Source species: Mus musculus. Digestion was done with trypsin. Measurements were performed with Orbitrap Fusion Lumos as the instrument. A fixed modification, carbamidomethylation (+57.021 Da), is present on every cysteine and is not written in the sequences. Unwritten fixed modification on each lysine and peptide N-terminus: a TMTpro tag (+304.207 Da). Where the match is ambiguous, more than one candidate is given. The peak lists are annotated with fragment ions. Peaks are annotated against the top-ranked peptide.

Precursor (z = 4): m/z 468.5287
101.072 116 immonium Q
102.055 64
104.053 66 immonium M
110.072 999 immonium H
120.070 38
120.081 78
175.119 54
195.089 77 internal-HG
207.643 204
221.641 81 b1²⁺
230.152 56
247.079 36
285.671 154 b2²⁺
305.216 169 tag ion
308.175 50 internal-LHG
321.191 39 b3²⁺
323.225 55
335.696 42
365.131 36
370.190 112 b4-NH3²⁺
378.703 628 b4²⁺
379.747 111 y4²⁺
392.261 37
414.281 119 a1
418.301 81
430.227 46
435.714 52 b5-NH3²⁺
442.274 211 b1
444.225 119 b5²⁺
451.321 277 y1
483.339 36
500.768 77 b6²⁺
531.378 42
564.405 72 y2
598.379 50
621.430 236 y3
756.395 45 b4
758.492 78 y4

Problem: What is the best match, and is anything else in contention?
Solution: HQADMLLHGIK
Est. probability: 99%

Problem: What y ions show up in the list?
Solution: y1, y2, y3 and y4.

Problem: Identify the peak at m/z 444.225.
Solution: The peak at m/z 444.225 is the ion b5²⁺, which here means the first 5 residues (HQADM), charge 2+.

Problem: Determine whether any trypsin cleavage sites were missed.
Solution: No, none.

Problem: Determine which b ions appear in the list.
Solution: b1, b2, b3, b4, b5 and b6.